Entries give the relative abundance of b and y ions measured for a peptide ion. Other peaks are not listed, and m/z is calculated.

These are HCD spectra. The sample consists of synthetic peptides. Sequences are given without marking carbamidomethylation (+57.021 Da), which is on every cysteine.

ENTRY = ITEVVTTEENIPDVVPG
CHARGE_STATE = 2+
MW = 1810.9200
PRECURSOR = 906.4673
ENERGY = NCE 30
Product m/z	norm. int.	annotation
173.0921	100	y2
215.1390	2	b2
272.1605	7	y3
344.1816	2	b3
443.2500	7	b4
542.3184	5	b5
583.3086	2	y6
643.3661	2	b6
744.4138	2	b7
1002.4990	3	b9
1116.5419	9	b10
1229.6260	16	b11
$$$$

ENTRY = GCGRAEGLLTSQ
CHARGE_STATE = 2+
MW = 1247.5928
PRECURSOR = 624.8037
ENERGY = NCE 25
Product m/z	norm. int.	annotation
147.0764	77	y1
234.1084	100	y2
335.1561	35	y3
401.1872	4	b8++
448.2402	18	y4
457.7293	15	b9++
502.2191	7	b5
508.2531	14	b10++
551.7691	5	b11++
596.2930	5	y11++
631.2617	14	b6
801.3672	44	b8
914.4512	98	b9
1015.4990	71	b10
1031.5480	5	y10
1102.5310	40	b11
$$$$

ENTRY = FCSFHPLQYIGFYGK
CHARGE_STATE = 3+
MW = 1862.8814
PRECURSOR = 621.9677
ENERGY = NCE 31
Product m/z	norm. int.	annotation
147.1128	29	y1
204.1343	49	y2
308.1064	41	b2
340.1365	4	b5++
367.1976	44	y3
395.1384	6	b3
445.2049	4	b7++
509.2342	22	b8++
514.2660	5	y4
571.2875	89	y5
590.7659	5	b9++
593.3188	22	y10++
661.8482	42	y11++
679.2657	24	b5
684.3715	37	y6
735.3824	9	y12++
778.8984	87	y13++
847.4349	49	y7
858.9138	80	y14++
889.4025	5	b7
975.4935	24	y8
1017.4611	21	b8
1180.5244	13	b9
1185.6302	100	y10
1322.6892	4	y11
1350.6300	5	b11
$$$$

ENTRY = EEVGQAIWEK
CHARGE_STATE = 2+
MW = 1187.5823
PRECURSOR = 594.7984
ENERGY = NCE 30
Product m/z	norm. int.	annotation
147.1128	55	y1
259.0925	69	b2
276.1554	18	y2
358.1609	6	b3
462.2347	66	y3
465.7558	15	y8++
575.3188	31	y4
646.3559	70	y5
774.4145	23	y6
831.4359	100	y7
930.5043	49	y8
$$$$

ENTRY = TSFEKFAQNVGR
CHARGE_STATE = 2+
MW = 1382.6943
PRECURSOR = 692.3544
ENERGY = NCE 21
Product m/z	norm. int.	annotation
175.1190	4	y1
232.1404	14	y2
331.2088	5	y3
336.1554	5	b3
445.2518	12	y4
460.2591	18	y8++
465.1980	44	b4
524.7803	18	y9++
573.3104	18	y5
593.2930	22	b5
598.3146	68	y10++
641.8306	16	y11++
644.3475	59	y6
740.3614	29	b6
791.4158	100	y7
811.3985	16	b7
919.5108	33	y8
939.4570	7	b8
1048.5535	13	y9
1152.5684	7	b10
$$$$

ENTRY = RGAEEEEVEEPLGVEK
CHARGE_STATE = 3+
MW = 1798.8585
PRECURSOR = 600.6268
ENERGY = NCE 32
Product m/z	norm. int.	annotation
147.1128	21	y1
276.1554	15	y2
321.6947	15	y6++
375.2238	3	y3
401.1723	4	b7++
414.2096	10	b4
432.2453	21	y4
543.2521	21	b5
545.3293	6	y5
642.3821	64	y6
672.2947	34	b6
771.4247	16	y7
801.3373	100	b7
999.5357	7	y9
1029.4484	14	b9
1158.4910	10	b10
$$$$

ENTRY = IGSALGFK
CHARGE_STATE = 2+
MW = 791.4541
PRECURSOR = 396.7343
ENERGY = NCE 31
Product m/z	norm. int.	annotation
147.1128	12	y1
171.1128	14	b2
268.1656	7	y5++
294.1812	10	y2
329.1819	3	b4
351.2027	23	y3
464.2867	14	y4
535.3239	8	y5
622.3559	28	y6
679.3774	100	y7
$$$$

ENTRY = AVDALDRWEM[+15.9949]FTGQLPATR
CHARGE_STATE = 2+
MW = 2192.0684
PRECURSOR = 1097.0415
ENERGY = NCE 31
Product m/z	norm. int.	annotation
175.1190	42	y1
276.1666	7	y2
286.1397	9	b3
357.1768	14	b4
444.2565	46	y4
557.3406	11	y5
741.3890	16	b7
742.4206	27	y7
804.9012	71	y13++
843.4683	9	y8
954.4753	100	y16++
990.5367	11	y9
1056.5109	60	b9
1137.5721	9	y10
1452.6940	7	y12
$$$$

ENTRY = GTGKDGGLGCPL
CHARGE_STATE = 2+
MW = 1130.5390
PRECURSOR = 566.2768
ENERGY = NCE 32
Product m/z	norm. int.	annotation
132.1019	1	y1
159.0764	2	b2
229.1547	100	y2
344.1928	1	b4
372.1878	1	b9++
389.1853	2	y3
452.2031	1	b10++
459.2198	2	b5
516.2413	2	b6
573.2627	2	b7
686.3468	6	b8
743.3682	6	b9
903.3989	21	b10
973.4772	2	y10
$$$$

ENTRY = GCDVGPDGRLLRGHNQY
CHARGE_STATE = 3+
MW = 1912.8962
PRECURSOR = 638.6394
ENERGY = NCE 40
Product m/z	norm. int.	annotation
182.0812	16	y1
218.0594	55	b2
310.1397	4	y2
333.0863	69	b3
424.1827	4	y3
432.1548	1	b4
500.7698	2	y8++
561.2416	4	y4
607.3311	100	y10++
618.2631	7	y5
664.8445	4	y11++
713.3709	14	y12++
741.8817	68	y13++
745.8677	2	b14++
774.3641	8	y6
791.4158	49	y14++
802.8892	3	b15++
848.9293	29	y15++
887.4482	8	y7
1000.5323	11	y8
$$$$